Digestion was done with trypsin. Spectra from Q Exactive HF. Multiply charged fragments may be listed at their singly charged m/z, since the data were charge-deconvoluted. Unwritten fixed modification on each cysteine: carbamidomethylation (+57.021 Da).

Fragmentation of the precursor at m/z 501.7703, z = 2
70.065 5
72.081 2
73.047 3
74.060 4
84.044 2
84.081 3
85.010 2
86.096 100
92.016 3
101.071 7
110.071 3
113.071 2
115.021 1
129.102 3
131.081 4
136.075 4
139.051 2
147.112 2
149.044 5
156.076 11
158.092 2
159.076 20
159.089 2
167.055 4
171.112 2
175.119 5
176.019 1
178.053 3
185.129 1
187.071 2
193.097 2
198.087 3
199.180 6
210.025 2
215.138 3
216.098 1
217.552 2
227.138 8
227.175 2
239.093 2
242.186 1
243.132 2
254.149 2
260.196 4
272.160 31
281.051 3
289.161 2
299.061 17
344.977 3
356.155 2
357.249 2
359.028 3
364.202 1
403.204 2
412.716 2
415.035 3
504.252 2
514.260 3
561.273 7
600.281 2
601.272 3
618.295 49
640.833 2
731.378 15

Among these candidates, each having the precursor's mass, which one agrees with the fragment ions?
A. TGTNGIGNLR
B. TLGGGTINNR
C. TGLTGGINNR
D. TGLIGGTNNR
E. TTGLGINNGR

Answer: D (TGLIGGTNNR).

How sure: secure, 99%
Ions assigned:
- a1, 74.06
- L/I immonium, 86.10
- a2, 131.08
- y1-17, 158.09
- b2, 159.08
- int. GL, 171.11
- y1, 175.12
- int. TN-18, 198.09
- int. LI-28, 199.18
- int. TN, 216.10
- int. LI, 227.18
- b3-18, 254.15
- b3, 272.16
- y2, 289.16
- y3, 403.20
- y4, 504.25
- y5, 561.27
- y6-18, 600.28
- y6-17, 601.27
- y6, 618.30
- y7, 731.38